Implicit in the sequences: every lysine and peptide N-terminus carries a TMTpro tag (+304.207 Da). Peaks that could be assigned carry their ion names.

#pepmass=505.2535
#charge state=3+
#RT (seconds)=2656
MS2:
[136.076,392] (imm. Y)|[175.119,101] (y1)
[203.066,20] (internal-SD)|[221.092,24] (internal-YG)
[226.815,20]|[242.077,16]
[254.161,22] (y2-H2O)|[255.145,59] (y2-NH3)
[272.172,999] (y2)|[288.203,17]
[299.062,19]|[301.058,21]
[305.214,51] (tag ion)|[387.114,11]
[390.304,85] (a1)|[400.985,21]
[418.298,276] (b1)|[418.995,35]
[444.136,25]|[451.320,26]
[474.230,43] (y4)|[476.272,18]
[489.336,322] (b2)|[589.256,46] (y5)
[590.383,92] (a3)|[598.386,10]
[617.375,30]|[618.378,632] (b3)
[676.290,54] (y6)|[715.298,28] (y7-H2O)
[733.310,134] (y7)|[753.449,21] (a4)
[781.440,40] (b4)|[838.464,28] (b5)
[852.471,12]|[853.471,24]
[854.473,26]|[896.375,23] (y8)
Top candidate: IAEYGSDSDPR
Certainty: 0.99
Modified residues: only the fixed ones | Intensity explained: 91% | From protein: Serine protein kinase (prkA, Q6MR70) | Location: 275-285 | Observed mass: 1512.739 Da | Order not shown by the fragments: S8-D9

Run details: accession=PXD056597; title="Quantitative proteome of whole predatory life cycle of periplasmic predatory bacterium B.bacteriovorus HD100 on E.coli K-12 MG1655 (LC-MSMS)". The sample was obtained from Bdellovibrio bacteriovorus HD100. Sample details: strain: HD100 and K-12 MG1655; material: cell pellet; genotype: wild type; medium: Ca/HEPES buffer. Protease used: trypsin. Instrument of acquisition: Orbitrap Fusion Lumos.